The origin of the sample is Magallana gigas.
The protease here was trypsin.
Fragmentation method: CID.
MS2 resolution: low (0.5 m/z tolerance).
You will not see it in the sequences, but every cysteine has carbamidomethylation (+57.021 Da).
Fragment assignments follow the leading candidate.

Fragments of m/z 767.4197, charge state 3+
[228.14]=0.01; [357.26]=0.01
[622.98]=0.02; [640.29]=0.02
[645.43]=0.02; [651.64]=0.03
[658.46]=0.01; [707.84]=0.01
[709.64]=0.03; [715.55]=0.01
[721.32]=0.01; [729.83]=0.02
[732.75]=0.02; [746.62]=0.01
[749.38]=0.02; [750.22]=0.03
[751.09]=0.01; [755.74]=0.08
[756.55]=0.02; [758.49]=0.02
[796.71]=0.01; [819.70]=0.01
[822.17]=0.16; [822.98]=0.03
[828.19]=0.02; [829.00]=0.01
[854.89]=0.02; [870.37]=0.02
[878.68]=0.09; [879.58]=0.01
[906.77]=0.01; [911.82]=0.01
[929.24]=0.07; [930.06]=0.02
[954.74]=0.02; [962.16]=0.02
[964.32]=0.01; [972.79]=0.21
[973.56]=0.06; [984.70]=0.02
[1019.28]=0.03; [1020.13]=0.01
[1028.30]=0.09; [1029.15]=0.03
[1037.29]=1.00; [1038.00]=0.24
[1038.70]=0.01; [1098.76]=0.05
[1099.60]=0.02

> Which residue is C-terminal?
Lysine (K)

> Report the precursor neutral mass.
2299.237 Da [(m/z − 1.00728) × 3].

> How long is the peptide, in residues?
Residue count: 21.

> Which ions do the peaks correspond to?
ion	m/z
y11++	622.98
y12++	651.64
y15++	822.17
y16++	878.68
y17++	929.24
y18++	972.79
y19++	1037.29
b19++ or y19-H2O++	1028.30

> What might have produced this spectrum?
NIESTIVELGGIFTQLAHMVK [probable]